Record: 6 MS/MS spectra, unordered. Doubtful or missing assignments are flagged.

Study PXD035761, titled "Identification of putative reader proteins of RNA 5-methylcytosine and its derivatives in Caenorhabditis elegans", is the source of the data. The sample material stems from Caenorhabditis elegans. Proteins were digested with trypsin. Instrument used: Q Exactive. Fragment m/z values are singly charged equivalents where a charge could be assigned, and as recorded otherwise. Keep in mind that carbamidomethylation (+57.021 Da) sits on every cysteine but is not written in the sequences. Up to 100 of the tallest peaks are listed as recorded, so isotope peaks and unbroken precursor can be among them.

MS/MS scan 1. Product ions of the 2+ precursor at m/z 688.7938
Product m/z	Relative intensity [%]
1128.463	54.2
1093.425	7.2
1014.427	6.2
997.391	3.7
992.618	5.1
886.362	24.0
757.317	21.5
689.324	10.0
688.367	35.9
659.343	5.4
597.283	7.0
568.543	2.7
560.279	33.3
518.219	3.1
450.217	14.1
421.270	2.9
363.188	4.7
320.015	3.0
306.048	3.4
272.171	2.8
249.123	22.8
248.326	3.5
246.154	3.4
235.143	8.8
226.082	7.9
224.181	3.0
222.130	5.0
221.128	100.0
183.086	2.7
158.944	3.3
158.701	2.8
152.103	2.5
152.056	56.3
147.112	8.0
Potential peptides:
- TFNQQ[Deamidated]CFSSEK (99%)
PTMs: deamidation on Q5; Formula: C58H85N15O22S; Error: +1.2 ppm; Matched intensity: 56%; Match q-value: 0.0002; Organism: Caenorhabditis elegans
Peaks accounted for: 147.112 is y1; 221.128 is a2; 222.130 is a2 iso1; 249.123 is b2; 363.188 is y3; 450.217 is y4; 597.283 is y5; 757.317 is y6; 886.362 is y7; 997.391 is y8-NH3; 1014.427 is y8; 1128.463 is y9

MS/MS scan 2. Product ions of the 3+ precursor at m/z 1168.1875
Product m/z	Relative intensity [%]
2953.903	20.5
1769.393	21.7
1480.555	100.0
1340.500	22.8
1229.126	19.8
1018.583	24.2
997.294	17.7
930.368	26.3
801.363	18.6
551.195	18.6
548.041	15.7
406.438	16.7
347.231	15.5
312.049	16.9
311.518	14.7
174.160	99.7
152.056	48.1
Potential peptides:
- FCGADPRDETSDEPSTSEESQSADVSSAVISIK via the M+1 peak (60%)
- another sequence or form (40%)
Peaks accounted for: 347.231 is y3; 551.195 is b5; 1018.583 is y10; 1480.555 is b13

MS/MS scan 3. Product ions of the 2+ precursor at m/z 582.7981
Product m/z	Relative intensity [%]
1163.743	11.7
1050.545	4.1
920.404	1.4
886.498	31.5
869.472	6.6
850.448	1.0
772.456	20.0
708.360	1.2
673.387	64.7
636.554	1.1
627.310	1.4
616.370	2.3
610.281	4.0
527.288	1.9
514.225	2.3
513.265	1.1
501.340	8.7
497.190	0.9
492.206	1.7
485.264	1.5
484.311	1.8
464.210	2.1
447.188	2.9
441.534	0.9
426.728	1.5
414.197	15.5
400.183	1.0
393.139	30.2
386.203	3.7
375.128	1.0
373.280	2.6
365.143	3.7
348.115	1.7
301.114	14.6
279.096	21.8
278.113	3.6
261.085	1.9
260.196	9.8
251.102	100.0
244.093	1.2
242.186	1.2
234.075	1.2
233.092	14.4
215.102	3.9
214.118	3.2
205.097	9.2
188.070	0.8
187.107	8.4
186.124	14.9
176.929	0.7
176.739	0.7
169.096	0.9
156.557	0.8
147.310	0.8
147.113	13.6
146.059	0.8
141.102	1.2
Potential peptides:
- N[Deamidated]YNVGDQIIK (85%)
- another sequence or form (15%)
PTMs: deamidation on N1; Formula: C51H81N13O18; Error: -0.5 ppm; Matched intensity: 81%; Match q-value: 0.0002; Organism: Caenorhabditis elegans
Peaks accounted for: 147.113 is y1; 186.124 is internal-NV-CO; 214.118 is internal-NV; 242.186 is y2-H2O; 244.093 is internal-DQ; 251.102 is a2; 260.196 is y2; 261.085 is b2-H2O; 278.113 is internal-YN; 279.096 is b2; 301.114 is internal-GDQ; 365.143 is a3; 373.280 is y3; 375.128 is b3-H2O; 393.139 is b3; 400.183 is internal-VGDQ; 414.197 is internal-GDQI; 464.210 is a4; 484.311 is y4-NH3; 492.206 is b4; 501.340 is y4; 616.370 is y5; 673.387 is y6; 772.456 is y7; 869.472 is y8-NH3; 886.498 is y8

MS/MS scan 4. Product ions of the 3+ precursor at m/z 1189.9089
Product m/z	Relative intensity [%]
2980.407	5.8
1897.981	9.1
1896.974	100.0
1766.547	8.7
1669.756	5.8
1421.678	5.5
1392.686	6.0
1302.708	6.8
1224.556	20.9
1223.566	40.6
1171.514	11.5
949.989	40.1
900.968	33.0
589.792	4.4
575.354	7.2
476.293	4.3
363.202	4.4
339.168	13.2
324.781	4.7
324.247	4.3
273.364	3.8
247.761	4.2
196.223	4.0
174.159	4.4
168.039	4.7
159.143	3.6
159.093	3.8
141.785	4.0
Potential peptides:
- WGNEAGEDLGAAPSATAAPPPALVVPTISSMSSGDNK via the M+2 peak (60%)
- another sequence or form (40%)
Peaks accounted for: 159.093 is imm(W); 363.202 is internal-APPP; 476.293 is internal-PPPAL; 1171.514 is b12; 1223.566 is y12; 1421.678 is y14; 1669.756 is b18; 1896.974 is y19; 1897.981 is y19 iso1

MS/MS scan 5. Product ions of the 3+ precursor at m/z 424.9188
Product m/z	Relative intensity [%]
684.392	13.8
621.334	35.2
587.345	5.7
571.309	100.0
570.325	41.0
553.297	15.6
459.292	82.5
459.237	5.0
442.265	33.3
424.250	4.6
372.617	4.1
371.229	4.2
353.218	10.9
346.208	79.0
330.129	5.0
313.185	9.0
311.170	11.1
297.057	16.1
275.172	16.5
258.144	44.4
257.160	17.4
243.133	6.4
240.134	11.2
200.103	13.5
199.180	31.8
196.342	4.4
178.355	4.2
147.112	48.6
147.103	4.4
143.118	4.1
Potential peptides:
- KLEAELQIAQK via the M+2 peak (99%)
PTMs: none; Formula: C56H99N15O18; Matched intensity: 81%; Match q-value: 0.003; Organism: Caenorhabditis elegans
Peaks accounted for: 147.112 is y1; 200.103 is internal-AQ; 243.133 is internal-LE; 257.160 is y2-H2O; 258.144 is y2-NH3; 275.172 is y2; 313.185 is internal-QIA; 330.129 is internal-EAE; 346.208 is y3; 353.218 is b3-H2O; 371.229 is b3; 424.250 is precursor^3; 442.265 is b4; 459.292 is y4; 553.297 is b5-H2O; 570.325 is y5-NH3; 571.309 is b5; 587.345 is y5; 684.392 is b6

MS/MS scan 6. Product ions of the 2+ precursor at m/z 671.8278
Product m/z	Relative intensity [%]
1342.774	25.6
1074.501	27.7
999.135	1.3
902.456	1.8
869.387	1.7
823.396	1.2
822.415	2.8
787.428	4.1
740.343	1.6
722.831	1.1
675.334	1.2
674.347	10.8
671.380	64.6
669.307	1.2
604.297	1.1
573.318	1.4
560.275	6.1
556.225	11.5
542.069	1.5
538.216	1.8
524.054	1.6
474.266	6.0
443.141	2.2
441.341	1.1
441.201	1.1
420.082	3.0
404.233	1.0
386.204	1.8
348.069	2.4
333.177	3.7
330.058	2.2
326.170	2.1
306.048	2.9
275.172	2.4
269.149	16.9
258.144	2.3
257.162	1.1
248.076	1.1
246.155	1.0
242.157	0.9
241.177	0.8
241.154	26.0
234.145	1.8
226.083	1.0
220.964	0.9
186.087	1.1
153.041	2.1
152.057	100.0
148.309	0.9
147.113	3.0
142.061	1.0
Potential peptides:
- [Delta:H(2)C(2)]-LEGDDLAEAQQK (85%)
- another sequence or form (15%)
PTMs: an acetaldehyde adduct on the N-terminus; Error: -0.1 ppm; Matched intensity: 34%; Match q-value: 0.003; Organism: Caenorhabditis elegans
Peaks accounted for: 147.113 is y1; 241.154 is a2; 242.157 is a2 iso1; 257.162 is y2-H2O; 258.144 is y2-NH3; 269.149 is b2; 275.172 is y2; 326.170 is b3; 386.204 is y3-NH3; 441.201 is b4; 474.266 is y4; 538.216 is b5-H2O; 556.225 is b5; 669.307 is b6; 674.347 is y6; 740.343 is b7; 787.428 is y7; 869.387 is b8; 902.456 is y8; 1074.501 is y10